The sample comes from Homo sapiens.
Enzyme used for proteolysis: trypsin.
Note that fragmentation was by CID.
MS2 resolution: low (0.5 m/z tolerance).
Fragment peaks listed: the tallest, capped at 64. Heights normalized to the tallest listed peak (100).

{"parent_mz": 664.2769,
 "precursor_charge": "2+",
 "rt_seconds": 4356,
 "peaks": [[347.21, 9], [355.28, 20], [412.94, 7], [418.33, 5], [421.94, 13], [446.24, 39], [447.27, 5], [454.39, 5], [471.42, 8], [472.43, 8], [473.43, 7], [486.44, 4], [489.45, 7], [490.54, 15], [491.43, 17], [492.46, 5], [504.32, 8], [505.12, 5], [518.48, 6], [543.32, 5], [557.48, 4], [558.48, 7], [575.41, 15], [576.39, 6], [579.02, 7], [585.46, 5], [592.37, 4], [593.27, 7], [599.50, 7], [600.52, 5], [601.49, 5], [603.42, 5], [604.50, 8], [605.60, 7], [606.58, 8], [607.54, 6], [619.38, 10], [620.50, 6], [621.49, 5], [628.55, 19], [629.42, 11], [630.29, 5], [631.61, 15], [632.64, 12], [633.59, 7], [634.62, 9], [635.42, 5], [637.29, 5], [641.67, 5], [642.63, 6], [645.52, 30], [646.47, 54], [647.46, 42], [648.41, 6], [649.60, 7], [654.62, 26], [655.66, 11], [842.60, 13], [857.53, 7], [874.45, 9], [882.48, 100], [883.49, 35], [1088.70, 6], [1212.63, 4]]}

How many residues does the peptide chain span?
The peptide is 12 residues long.

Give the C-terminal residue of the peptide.
The residue is proline (P).

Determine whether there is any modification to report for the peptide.
Yes, it bears carbamidomethylation on C3.

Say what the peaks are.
[(471.42, "y4"), (599.50, "y5 +Q"), (882.48, "y8 +PGE"), (347.21, "b3 +GEC(+57.02)"), (446.24, "b4 +V"), (543.32, "b5 +P"), (857.53, "b8 +GEQ"), (1212.63, "b11 +EPE"), (418.33, "a4"), (447.27, "b4 isotope"), (883.49, "y8 isotope")]

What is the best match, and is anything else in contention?
1. GEC(+57.02)VPGEQEPEP (98%)